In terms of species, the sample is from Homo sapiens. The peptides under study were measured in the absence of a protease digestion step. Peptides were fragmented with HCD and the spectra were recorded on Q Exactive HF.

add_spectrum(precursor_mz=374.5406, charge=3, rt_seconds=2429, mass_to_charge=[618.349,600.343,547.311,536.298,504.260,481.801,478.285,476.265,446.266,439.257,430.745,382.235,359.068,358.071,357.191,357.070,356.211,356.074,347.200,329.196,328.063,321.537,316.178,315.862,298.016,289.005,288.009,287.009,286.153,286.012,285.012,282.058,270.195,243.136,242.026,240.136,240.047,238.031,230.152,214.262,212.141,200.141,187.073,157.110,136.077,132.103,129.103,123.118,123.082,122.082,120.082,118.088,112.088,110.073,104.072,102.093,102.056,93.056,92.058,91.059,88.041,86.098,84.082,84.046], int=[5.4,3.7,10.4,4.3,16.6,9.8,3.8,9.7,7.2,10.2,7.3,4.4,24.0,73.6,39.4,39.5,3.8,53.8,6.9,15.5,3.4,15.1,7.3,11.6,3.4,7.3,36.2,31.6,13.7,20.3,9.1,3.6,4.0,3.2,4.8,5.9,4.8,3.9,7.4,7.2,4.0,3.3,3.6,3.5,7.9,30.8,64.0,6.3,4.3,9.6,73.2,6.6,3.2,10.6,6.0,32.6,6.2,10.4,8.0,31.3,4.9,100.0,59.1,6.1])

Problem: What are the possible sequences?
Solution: REAFATKGEL
ID confidence: secure

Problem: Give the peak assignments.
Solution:
ion	m/z
y1	132.103
y4	446.266
y5	547.311
y6	618.349
b2	286.153
b3	357.191
b4	504.260
y2-H2O	243.136
y6-H2O	600.343
a3	329.196
a4	476.265
imm. E-H2O	84.046
imm. K-NH3	84.082
imm. L/I	86.098
imm. E	102.056
imm. R-NH3	112.088
imm. F	120.082